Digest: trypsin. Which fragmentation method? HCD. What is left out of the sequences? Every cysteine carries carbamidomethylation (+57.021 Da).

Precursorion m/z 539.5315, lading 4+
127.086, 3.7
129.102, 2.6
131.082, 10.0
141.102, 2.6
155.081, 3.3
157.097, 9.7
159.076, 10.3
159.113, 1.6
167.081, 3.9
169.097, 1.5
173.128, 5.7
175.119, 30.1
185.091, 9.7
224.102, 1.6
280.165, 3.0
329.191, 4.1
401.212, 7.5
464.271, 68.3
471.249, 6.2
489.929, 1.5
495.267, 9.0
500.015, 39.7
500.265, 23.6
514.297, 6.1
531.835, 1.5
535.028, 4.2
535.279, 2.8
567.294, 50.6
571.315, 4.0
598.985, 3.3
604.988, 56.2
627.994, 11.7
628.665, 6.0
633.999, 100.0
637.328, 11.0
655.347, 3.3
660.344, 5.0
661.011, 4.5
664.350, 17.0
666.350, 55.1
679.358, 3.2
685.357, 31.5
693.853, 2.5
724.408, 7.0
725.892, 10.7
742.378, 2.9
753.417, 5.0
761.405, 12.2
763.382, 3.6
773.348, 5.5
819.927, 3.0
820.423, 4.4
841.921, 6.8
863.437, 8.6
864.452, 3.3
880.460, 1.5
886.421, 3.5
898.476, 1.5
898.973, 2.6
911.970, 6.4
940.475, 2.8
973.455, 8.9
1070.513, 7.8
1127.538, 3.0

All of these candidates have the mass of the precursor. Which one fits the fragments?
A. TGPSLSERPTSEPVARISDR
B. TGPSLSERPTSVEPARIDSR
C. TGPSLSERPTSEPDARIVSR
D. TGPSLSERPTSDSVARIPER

D: TGPSLSERPTSDSVARIPER. Per candidate, the matched b and y ions number 10 for A, 10 for B, 10 for C and 12 for D.

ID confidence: 0.99
Fragment ions: 127.09 int(GP-CO), 131.08 a(2), 155.08 int(GP), 157.10 int(PS-CO), 159.08 b(2), 167.08 int(PS-H2O), 175.12 y(1), 185.09 int(PS), 401.21 y(3), 464.27 y(8)²⁺, 495.27 y(13)³⁺, 500.02 y(18)⁴⁺, 500.27 y(18)⁴⁺ M+1, 514.30 y(4), 535.03 prec-H2O⁴⁺, 535.28 prec-NH3⁴⁺, 567.29 y(15)³⁺, 604.99 y(16)³⁺, 634.00 y(17)³⁺, 655.35 y(12)-H2O²⁺, 664.35 y(12)²⁺, 666.35 y(18)³⁺, 685.36 y(19)³⁺, 724.41 y(6)-NH3, 841.92 y(15)-NH3²⁺